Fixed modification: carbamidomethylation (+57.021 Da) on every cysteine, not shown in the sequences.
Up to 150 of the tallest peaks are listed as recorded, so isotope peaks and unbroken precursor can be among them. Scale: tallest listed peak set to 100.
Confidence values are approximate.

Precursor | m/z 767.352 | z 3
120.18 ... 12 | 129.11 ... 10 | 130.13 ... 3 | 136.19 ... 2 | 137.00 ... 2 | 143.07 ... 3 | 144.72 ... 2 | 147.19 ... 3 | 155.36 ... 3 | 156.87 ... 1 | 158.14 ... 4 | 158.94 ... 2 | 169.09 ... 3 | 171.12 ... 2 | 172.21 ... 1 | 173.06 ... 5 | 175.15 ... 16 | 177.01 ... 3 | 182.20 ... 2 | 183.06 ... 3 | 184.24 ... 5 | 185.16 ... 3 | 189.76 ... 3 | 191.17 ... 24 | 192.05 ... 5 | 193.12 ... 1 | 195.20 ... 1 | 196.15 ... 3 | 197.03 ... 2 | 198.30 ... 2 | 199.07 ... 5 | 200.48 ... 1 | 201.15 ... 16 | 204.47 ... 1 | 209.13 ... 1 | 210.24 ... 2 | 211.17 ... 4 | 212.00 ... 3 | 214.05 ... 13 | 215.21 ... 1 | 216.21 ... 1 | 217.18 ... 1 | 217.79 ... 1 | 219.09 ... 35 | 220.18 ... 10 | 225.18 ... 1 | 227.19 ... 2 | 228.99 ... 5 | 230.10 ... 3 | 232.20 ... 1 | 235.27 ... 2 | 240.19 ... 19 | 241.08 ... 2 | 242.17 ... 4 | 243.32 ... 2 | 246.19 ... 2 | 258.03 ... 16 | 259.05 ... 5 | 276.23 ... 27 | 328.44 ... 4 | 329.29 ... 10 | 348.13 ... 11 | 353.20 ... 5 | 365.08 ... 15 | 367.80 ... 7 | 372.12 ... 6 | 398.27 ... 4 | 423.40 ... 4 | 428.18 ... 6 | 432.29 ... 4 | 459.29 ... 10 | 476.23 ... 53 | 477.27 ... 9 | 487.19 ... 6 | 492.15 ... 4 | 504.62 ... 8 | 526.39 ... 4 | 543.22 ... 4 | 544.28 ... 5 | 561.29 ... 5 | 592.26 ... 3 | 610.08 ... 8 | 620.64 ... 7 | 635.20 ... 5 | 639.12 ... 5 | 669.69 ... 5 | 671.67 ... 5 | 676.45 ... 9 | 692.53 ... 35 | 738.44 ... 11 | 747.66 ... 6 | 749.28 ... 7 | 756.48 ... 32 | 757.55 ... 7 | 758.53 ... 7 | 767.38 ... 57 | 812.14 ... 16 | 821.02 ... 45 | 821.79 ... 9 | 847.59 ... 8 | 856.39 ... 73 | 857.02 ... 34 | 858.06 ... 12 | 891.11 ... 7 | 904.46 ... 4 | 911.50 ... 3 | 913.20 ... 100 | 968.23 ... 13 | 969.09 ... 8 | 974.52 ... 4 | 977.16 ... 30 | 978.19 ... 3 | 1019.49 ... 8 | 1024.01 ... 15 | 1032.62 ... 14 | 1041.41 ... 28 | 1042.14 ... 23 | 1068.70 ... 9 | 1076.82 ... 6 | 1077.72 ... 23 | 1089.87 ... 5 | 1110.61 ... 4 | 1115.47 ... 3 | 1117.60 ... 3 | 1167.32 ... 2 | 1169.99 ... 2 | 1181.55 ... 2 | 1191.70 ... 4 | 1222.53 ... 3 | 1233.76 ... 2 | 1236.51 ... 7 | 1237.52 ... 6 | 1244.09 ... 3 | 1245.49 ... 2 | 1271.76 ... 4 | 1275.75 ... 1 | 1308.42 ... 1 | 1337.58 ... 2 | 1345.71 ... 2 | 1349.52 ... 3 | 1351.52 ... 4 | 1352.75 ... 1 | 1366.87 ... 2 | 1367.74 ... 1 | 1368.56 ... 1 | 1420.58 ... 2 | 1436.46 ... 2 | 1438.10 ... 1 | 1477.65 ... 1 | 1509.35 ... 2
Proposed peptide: FAEQLAEQGSSREEFDAETR [0.99]
Chemical formula: C96H146N28O38
Matched intensity: 44%
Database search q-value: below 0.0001
From protein: Trigger factor (tig, A0R199)
Residues: 325-344
Protein's organism: Mycolicibacterium smegmatis
Order not fixed by the main ion series: F1-A2, Q4-L5, S10-E14, F15-E18
Fragment assignments: 913.20 y16(2+) or b16(2+), 856.39 y15(2+), 476.23 y4 or b4, 821.02 y14(2+), 692.53 y12(2+), 219.09 b2, 756.48 y13(2+), 977.16 y17(2+), 1041.41 y18(2+), 276.23 y2, 191.17 a2, 175.15 y1, 201.15 b2-18, 1032.62 y18-18(2+), 120.18 imm. F, 348.13 b3, 738.44 y6, 158.14 y1-17, 974.52 b9

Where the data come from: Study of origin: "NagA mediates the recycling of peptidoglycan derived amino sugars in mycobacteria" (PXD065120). Derived from Mycolicibacterium smegmatis. Recorded for this sample: material: whole cells; medium: Middlebrook 7H9; time: mid-exponential phase (OD600 0.8); genotype: nagA deletion mutant. The protease here was trypsin. Analysis was carried out on Orbitrap Fusion. Fragments were measured at unit resolution, so match them within 0.5 m/z.